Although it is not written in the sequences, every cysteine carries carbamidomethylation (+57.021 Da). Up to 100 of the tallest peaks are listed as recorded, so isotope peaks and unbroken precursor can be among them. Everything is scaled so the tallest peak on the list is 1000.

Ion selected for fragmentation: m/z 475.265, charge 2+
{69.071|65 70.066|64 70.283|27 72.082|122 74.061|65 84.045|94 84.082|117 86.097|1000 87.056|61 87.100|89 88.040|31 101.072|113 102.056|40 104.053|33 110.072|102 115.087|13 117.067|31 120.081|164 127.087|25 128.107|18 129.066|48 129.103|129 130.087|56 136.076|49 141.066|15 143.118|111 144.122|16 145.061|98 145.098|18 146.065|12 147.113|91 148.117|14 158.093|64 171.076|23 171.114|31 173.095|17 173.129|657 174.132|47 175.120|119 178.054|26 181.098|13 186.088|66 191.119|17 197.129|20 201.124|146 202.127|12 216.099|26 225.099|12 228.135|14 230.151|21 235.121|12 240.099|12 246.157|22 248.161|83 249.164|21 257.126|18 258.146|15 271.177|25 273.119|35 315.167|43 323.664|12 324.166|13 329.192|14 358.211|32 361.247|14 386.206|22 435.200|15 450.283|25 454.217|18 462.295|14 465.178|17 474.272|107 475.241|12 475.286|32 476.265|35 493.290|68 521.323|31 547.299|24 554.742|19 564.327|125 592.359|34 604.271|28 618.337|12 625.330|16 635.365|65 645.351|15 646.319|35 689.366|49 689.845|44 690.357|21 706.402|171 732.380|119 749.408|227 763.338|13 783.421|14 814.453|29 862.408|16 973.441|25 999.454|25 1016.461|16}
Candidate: SINAAFK[Carbamyl]R, 90%
Modified residues: carbamylation on K7
Bond coverage: 5 of 7
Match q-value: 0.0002
Observed mass: 948.515 Da
Order not shown by the fragments: S1-I2, F6-K7
Peak labels:
imm L/I: 86.097
imm N: 87.056
imm L/I 13C: 87.100
imm F: 120.081
y1-NH3+: 158.093
a2+: 173.129
a2+ 13C: 174.132
y1+: 175.120
int NA: 186.088
b2+: 201.124
b2+ 13C: 202.127
int IN: 228.135
int NAA: 257.126
b3+: 315.167
y2-NH3+: 329.192
a4+: 358.211
b4+: 386.206
y3-H2O+: 475.286
y3+: 493.290
y4-NH3+: 547.299
y4+: 564.327
y5-NH3+: 618.337
y5+: 635.365
y6-NH3+: 732.380
y6+: 749.408

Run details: Biological source: Enterobacter cloacae. Sample conditions: strain: ATCC 23355; material: cell lysate; extract: streptavidin enrichment of click-labelled proteins. Enzymatic digestion was performed using trypsin. Source instrument: Q Exactive Plus. The software merged each recognised isotope cluster into one peak at charge 1.